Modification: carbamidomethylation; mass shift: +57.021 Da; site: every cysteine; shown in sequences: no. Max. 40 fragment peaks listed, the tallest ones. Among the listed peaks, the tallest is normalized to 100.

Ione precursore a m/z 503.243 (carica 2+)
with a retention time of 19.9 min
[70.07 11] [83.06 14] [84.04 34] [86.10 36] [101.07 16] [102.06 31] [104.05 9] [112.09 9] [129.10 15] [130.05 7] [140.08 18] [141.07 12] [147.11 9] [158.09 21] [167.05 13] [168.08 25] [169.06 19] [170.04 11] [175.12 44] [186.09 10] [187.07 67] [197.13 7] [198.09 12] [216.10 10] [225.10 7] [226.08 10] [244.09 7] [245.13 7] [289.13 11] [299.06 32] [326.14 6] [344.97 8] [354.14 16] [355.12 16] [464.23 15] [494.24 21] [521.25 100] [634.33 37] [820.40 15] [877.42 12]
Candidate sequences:
  QGGELGGTMR [99%]
Molecular formula: C39H68N14O15S; Matched intensity: 78%; Bonds covered: 6 of 9; Measured neutral mass: 1004.471 Da; Residues the ladder does not order: G3-E4, G7-M9
Assignments: {"84.04": "imm(E-H2O)", "86.10": "imm(L/I)", "101.07": "a1", "102.06": "imm(E)", "104.05": "imm(M)", "112.09": "imm(R-NH3)", "158.09": "a2", "168.08": "b2-H2O", "169.06": "b2-NH3", "175.12": "y1", "186.09": "b2", "187.07": "int(GE)", "198.09": "int(GGT-H2O)", "216.10": "int(GGT)", "225.10": "b3-H2O", "226.08": "b3-NH3", "244.09": "int(GGE)", "289.13": "y2-NH3", "354.14": "b4-H2O", "355.12": "b4-NH3", "464.23": "y4", "494.24": "precursor-H2O++", "521.25": "y5", "634.33": "y6", "820.40": "y8", "877.42": "y9"}

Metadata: Organism: Hyphomicrobium sp. MC8b. Proteins were digested with trypsin. Acquired on Q Exactive HF.